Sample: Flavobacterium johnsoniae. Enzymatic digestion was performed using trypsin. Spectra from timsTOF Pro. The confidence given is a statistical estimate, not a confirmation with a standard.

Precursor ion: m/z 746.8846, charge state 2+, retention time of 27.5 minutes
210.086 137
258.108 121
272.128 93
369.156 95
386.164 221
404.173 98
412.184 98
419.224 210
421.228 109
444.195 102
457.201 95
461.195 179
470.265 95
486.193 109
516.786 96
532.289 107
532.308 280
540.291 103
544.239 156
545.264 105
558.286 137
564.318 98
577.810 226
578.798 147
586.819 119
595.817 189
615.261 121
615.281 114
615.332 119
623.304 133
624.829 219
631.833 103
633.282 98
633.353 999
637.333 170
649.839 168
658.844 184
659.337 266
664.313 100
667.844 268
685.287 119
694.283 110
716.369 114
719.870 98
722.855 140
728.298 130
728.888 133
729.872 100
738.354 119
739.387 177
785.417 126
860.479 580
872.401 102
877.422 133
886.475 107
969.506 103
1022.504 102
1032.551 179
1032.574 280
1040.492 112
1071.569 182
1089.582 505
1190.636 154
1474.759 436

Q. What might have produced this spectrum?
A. SASGTGTANLTIANSK
Confidence in the match: confident

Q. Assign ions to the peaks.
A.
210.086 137 ?
258.108 121 ?
272.128 93 ?
369.156 95 ?
386.164 221 b5-H2O
404.173 98 b5
412.184 98 ?
419.224 210 y4
421.228 109 ?
444.195 102 ?
457.201 95 ?
461.195 179 b6
470.265 95 ?
486.193 109 ?
516.786 96 y10(2+)
532.289 107 ?
532.308 280 y5
540.291 103 ?
544.239 156 b7-H2O
545.264 105 ?
558.286 137 ?
564.318 98 ?
577.810 226 ?
578.798 147 ?
586.819 119 y12-H2O(2+)
595.817 189 y12(2+)
615.261 121 ?
615.281 114 b8-H2O
615.332 119 y13-H2O(2+)
623.304 133 ?
624.829 219 ?
631.833 103 ?
633.282 98 b8
633.353 999 y6
637.333 170 ?
649.839 168 ?
658.844 184 y14-H2O(2+)
659.337 266 y14-NH3(2+)
664.313 100 ?
667.844 268 y14(2+)
685.287 119 ?
694.283 110 ?
716.369 114 ?
719.870 98 ?
722.855 140 ?
728.298 130 ?
728.888 133 ?
729.872 100 ?
738.354 119 ?
739.387 177 ?
785.417 126 ?
860.479 580 y8
872.401 102 ?
877.422 133 ?
886.475 107 ?
969.506 103 ?
1022.504 102 ?
1032.551 179 ?
1032.574 280 y10
1040.492 112 ?
1071.569 182 y11-H2O
1089.582 505 y11
1190.636 154 y12
1474.759 436 ?

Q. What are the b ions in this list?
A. b5, b6 and b8.

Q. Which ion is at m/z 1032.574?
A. The ion y10 gives the peak at m/z 1032.574; it corresponds to the last 10 residues (TANLTIANSK), charge 1+.